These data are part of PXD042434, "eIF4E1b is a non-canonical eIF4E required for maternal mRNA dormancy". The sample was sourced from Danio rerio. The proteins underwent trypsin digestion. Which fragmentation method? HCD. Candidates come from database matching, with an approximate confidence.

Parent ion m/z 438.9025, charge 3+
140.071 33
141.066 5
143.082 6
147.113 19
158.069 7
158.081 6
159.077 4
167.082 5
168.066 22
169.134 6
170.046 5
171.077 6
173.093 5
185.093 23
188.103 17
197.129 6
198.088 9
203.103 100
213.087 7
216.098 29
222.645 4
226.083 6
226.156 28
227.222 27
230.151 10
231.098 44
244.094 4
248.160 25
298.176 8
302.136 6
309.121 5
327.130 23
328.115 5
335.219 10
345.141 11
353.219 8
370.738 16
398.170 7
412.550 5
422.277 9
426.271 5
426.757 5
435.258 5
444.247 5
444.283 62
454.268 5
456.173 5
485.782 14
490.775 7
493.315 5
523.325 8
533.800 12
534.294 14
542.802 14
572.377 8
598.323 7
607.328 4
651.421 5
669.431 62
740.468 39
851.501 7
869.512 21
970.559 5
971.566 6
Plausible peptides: {"TENTEAPKPVTK": "confident, 99%"}
PTMs: none
Formula: C56H95N15O21
Calculated monoisotopic mass: 1313.6827 Da
Error: +2.3 ppm
Explained intensity: 76%
Bond coverage: 10 of 11
Stretches of unproven order: P9-V10
Explained peaks: 147.113 y1 | 169.134 int(PV-CO) | 188.103 int(NT-CO) | 197.129 int(PV) | 198.088 int(NT-H2O) | 203.103 a2 | 213.087 b2-H2O | 216.098 int(NT) | 222.645 y4 2+ | 226.083 int(EN-H2O) | 226.156 int(PK) | 230.151 y2-H2O | 231.098 b2 | 244.094 int(EN) | 248.160 y2 | 298.176 int(PVT) | 302.136 int(TEA) | 327.130 b3-H2O | 328.115 b3-NH3 | 335.219 y6 2+ | 345.141 b3 | 370.738 y7 2+ | 422.277 int(PKPV) | 426.271 y4-H2O | 435.258 y8 2+ | 444.283 y4 | 485.782 y9 2+ | 523.325 int(PKPVT) | 533.800 y10-H2O 2+ | 534.294 y10-NH3 2+ | 542.802 y10 2+ | 572.377 y5 | 598.323 y11-H2O 2+ | 607.328 y11 2+ | 651.421 y6-H2O | 669.431 y6 | 740.468 y7 | 851.501 y8-H2O | 869.512 y8 | 970.559 y9